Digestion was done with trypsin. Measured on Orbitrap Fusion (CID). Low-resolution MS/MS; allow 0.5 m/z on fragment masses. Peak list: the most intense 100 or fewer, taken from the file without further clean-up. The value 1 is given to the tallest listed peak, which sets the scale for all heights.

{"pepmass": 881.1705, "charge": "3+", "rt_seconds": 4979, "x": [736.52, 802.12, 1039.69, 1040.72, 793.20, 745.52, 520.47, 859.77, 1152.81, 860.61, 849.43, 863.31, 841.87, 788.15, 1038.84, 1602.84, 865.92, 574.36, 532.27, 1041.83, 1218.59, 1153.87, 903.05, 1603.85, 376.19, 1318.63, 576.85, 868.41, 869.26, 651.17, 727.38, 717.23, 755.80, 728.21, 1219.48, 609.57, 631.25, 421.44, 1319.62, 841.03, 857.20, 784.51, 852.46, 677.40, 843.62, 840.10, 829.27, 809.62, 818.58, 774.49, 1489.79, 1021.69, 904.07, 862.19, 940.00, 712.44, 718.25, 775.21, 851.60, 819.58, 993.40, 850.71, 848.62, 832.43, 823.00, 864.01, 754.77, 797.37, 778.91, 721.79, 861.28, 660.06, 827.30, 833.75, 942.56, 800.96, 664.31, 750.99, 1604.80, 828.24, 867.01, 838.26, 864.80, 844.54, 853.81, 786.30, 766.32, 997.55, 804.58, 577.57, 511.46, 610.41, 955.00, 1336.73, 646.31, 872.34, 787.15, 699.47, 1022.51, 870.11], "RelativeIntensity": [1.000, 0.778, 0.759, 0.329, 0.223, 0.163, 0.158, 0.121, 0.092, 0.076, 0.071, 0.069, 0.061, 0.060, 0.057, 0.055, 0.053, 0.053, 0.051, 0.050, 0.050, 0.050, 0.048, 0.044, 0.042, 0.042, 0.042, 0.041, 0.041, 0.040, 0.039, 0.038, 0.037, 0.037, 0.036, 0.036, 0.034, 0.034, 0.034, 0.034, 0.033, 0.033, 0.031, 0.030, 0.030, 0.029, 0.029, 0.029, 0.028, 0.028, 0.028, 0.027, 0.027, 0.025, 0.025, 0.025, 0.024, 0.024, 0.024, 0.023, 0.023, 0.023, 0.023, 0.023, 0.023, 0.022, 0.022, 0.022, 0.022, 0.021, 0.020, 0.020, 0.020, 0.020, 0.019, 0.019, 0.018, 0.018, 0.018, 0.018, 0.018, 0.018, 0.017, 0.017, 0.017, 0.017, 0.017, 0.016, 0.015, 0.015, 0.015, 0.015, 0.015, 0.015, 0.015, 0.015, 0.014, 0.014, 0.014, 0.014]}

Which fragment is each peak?
y(8)^2 520.47, y(9)^2 576.85, b(5) 646.31, y(11)^2 712.44, b(14)-H2O^2 736.52, b(14)^2 745.52, b(15)-H2O^2 793.20, b(15)^2 802.12, b(7) 818.58, y(8)-H2O 1021.69, y(8)-H2O+i 1022.51, y(8) 1039.69, y(8)+i 1040.72, y(9) 1152.81, y(9)+i 1153.87, b(12) 1218.59, b(12)+i 1219.48, b(14) 1489.79, b(15) 1602.84, b(15)+i 1603.85

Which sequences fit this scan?
[+229.1629]-SSGNAATSGNAATK[+42.0106]IPTPIVGVK[+229.1629], probability 99%

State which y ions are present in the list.
y8, y9 and y11.

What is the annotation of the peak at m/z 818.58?
For m/z 818.58, the assignment is b(7): the first 7 residues (SSGNAAT), charge 1+.

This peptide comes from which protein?
Poly(A) polymerase alpha (PAPOLA, P51003), residues 628 to 650.